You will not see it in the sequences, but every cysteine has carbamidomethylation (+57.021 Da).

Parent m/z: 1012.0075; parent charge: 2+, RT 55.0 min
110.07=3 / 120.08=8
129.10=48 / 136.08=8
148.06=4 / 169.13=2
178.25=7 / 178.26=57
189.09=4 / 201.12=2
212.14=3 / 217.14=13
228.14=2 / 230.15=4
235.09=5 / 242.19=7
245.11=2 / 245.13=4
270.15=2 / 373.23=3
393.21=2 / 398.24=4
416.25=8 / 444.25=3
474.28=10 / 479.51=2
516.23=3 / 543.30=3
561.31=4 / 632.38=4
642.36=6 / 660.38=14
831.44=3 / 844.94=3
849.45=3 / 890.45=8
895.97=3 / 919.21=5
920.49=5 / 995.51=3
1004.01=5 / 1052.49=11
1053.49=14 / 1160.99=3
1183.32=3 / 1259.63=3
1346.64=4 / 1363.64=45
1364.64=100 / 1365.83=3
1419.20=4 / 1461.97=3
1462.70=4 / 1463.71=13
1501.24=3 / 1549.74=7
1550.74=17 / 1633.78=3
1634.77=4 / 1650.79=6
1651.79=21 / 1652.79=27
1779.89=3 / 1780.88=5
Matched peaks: y1 +E = 148.06, y2 +S = 235.09, y12 = 1363.64, y13 +V = 1462.70, y14 +S = 1549.74, y15 +T = 1650.79, b2 +ML = 245.13, b3 +K = 373.23, b4 +T = 474.28, b5 +S = 561.31, b6 +V = 660.38, b5-18 = 543.30, b6-18 = 642.36, a2 = 217.14, a6 = 632.38, internal KTSV = 416.25, F immonium = 120.08
Leading candidate: MLKTSVPVDSFFSLLTSE and a sodium ion in place of a proton (+21.982 Da), position not fixed by the fragments (tentative, 40%); or something else (tentative, 60%)

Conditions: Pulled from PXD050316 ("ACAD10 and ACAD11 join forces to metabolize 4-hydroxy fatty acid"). The sample material stems from Homo sapiens. Sample details: material: cell lysate affinity pull-down; extract: anti-HA pull-down. Proteolytic enzyme: Glu-C. The instrument in this experiment was Orbitrap Fusion Lumos; ions were fragmented by HCD.